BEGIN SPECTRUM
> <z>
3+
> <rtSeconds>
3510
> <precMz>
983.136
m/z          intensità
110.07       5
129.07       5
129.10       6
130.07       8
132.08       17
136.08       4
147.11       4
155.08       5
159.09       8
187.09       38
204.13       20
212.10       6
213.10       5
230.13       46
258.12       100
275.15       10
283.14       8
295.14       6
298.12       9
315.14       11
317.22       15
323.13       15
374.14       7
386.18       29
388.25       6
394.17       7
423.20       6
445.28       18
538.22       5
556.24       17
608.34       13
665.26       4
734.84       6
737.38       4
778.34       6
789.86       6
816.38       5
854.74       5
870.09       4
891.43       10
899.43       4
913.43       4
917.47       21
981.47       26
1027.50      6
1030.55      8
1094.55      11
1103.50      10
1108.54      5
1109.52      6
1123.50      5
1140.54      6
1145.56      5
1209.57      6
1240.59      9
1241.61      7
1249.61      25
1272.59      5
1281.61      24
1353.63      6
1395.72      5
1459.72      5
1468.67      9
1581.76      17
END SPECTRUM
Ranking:
- AWQPGGAGTDFLTADHLDLPM[+15.9949]EYGAIGK 99%
Calculated monoisotopic mass: 2946.3858 Da
Backbone bonds with an ion: 14 of 27
Precursor neutral mass: 2946.386 Da
Stretches of unproven order: A1-W2, P4-A7, G8-D15, H16-L17, P20-M21
Fragment annotation: y1 (147.11); y2 (204.13); y3 (317.22); y4 (388.25); y5 (445.28); y6 (608.34); y7 (737.38); y9 (981.47); y10 (1094.55); y11 (1209.57); y13 (1459.72); y21^2 (1140.54); y25^2 (1281.61); y25^3 (854.74); b2 (258.12); b3 (386.18); y1-H2O (129.10); y9-CH4SO (917.47); y10-CH4SO (1030.55); y13-CH4SO (1395.72); y21-CH4SO^2 (1108.54); y25-CH4SO^2 (1249.61); y25-H2O^2 (1272.59); a2 (230.13); internal GA (129.07); internal PG (155.08); internal PGG (212.10); internal QPG (283.14); internal WQ (315.14); internal PM[+15.9949]E (374.14); internal PM[+15.9949]EYGA (665.26); imm(H) (110.07); imm(Y) (136.08); imm(W) (159.09)

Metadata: Protein digestion was performed with trypsin. Instrument: Q Exactive, HCD.